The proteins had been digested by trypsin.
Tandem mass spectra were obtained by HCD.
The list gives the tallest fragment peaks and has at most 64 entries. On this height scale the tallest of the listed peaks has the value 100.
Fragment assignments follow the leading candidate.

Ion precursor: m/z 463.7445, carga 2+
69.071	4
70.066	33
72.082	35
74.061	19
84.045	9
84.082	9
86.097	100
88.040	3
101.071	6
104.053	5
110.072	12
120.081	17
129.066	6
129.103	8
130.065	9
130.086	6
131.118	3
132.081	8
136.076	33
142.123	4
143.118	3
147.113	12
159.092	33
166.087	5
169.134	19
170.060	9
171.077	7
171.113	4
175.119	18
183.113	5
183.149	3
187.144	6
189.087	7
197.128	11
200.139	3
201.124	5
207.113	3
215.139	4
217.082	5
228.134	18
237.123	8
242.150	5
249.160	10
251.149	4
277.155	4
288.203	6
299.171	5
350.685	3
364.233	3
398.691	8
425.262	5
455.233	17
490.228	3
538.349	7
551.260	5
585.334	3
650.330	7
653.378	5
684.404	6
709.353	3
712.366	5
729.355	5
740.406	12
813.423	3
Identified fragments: imm L/I = 86.097, imm D = 88.040, imm H = 110.072, imm W = 159.092, y_1 = 175.119, y_2 = 288.203, int. LHL = 364.233, y_3 = 425.262, precursor-NH3++ = 455.233, y_4 = 538.349, y_5 = 653.378, y_6 = 740.406
Suggested sequence: WSDLHLR
Confidence: 90%
Mods: none | Share of listed intensity explained: 34% | Backbone bonds with an ion: 6 of 6 | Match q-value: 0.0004 | Neutral mass: 925.474 Da | Order not fixed by the main ion series: none